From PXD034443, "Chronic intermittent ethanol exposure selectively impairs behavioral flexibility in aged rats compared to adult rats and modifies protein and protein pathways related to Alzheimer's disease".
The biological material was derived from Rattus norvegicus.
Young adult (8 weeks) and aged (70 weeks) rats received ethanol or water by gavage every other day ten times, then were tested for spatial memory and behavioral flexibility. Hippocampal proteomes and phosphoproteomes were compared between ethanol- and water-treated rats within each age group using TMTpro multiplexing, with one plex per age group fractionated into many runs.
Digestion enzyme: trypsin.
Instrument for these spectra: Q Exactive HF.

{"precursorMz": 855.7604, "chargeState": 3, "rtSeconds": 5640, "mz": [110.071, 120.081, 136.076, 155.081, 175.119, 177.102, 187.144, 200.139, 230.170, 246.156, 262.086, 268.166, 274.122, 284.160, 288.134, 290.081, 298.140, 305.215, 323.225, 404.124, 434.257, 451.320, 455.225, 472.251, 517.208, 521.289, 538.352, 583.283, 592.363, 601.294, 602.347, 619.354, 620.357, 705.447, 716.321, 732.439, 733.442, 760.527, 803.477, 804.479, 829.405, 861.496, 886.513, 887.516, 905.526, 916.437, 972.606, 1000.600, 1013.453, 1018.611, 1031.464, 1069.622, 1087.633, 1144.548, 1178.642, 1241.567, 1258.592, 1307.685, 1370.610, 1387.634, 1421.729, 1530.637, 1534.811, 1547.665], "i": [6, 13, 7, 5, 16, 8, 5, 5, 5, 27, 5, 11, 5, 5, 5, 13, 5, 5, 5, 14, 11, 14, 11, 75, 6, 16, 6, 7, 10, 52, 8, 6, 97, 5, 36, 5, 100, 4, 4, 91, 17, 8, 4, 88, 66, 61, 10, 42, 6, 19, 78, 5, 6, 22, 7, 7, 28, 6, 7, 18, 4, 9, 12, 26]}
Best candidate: (tmtpro)-ESVIATLC(cam)ENLDSLDEPEAR, 99%
PTMs: a TMTpro tag on the N-terminus and carbamidomethylation on C8
Calculated mass: 2564.2601 Da
Mass error: -0.3 ppm
Explained intensity: 88%
Backbone bonds with an ion: 18 of 19
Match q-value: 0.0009
Precursor neutral mass: 2564.259 Da
Cleavage: one end was not made by the enzyme
Order not shown by the fragments: P17-E18
Labelled peaks: 175.119 (y1+) | 246.156 (y2+) | 262.086 (internal C(cam)E-CO) | 274.122 (internal LC(cam)) | 290.081 (internal C(cam)E) | 298.140 (internal PEA) | 305.215 (cleaved tag) | 404.124 (internal C(cam)EN) | 434.257 (b1+) | 455.225 (y4-NH3+) | 472.251 (y4+) | 517.208 (internal LC(cam)EN) | 521.289 (b2+) | 583.283 (y5-H2O+) | 592.363 (a3+) | 601.294 (y5+) | 602.347 (b3-H2O+) | 620.357 (b3+) | 705.447 (a4+) | 716.321 (y6+) | 733.442 (b4+) | 804.479 (b5+) | 829.405 (y7+) | 887.516 (b6-H2O+) | 905.526 (b6+) | 916.437 (y8+) | 1000.600 (b7-H2O+) | 1013.453 (y9-H2O+) | 1018.611 (b7+) | 1031.464 (y9+) | 1144.548 (y10+) | 1178.642 (b8+) | 1241.567 (y11-NH3+) | 1258.592 (y11+) | 1307.685 (b9+) | 1370.610 (y12-NH3+) | 1387.634 (y12+) | 1421.729 (b10+) | 1530.637 (y13-NH3+) | 1534.811 (b11+) | 1547.665 (y13+)